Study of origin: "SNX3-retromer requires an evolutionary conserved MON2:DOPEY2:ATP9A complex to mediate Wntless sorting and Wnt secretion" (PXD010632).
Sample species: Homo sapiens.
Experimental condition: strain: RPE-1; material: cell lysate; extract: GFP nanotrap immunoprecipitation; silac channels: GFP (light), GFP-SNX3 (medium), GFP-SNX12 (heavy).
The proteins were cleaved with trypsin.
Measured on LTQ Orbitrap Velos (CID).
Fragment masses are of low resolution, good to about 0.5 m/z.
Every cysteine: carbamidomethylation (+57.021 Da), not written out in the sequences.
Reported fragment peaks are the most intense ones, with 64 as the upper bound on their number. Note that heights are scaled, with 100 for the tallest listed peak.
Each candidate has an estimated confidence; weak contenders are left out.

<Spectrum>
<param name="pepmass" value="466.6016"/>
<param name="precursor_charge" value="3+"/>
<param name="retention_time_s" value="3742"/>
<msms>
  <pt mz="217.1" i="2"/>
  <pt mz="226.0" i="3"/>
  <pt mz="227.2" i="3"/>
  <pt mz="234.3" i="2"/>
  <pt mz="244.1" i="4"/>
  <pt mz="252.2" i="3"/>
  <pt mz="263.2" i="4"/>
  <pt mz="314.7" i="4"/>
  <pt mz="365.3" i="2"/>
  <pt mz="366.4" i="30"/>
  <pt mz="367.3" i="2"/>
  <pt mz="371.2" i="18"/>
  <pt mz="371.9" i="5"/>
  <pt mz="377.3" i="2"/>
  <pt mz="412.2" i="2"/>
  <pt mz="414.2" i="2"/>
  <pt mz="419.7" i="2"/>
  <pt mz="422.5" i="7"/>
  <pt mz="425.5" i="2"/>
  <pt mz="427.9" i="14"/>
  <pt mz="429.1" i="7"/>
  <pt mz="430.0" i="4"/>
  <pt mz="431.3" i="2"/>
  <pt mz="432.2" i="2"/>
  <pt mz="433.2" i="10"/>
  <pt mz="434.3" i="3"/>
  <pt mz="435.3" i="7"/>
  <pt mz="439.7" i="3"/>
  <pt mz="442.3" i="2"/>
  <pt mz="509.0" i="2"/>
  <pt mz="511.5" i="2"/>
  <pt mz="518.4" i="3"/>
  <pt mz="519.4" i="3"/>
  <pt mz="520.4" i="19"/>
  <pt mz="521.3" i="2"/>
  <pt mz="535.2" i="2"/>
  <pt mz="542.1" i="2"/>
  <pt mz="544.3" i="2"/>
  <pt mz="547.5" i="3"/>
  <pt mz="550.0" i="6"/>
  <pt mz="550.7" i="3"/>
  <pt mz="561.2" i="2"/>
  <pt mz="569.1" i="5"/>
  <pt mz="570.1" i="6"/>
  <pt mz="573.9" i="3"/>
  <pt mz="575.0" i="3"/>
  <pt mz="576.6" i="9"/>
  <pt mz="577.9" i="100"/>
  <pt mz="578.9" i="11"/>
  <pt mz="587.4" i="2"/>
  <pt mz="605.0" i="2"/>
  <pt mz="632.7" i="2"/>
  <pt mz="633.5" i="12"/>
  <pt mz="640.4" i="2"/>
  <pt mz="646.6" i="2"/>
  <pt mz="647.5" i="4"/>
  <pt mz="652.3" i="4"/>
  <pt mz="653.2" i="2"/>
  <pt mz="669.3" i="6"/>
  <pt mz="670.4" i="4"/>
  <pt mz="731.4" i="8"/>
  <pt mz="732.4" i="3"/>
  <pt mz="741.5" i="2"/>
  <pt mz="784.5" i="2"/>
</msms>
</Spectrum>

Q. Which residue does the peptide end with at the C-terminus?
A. K = lysine.

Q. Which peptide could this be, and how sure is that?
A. DQDNAIIR(+10.01)PLPK(+8.01), 99%

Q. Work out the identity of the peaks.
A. y10++ = 577.9, y9++ = 520.4, y6++ = 371.2, y7++ = 427.9, b2 = 244.1, y2 = 252.2, y6 = 741.5, b5 = 544.3

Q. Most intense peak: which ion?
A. Ion y10++ is the peak at m/z 577.9: the last 10 residues (DNAIIRPLPK), charge 2+.

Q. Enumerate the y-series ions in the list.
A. y2, y6, y7, y9 and y10.

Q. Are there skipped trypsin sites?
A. Missed sites: 0.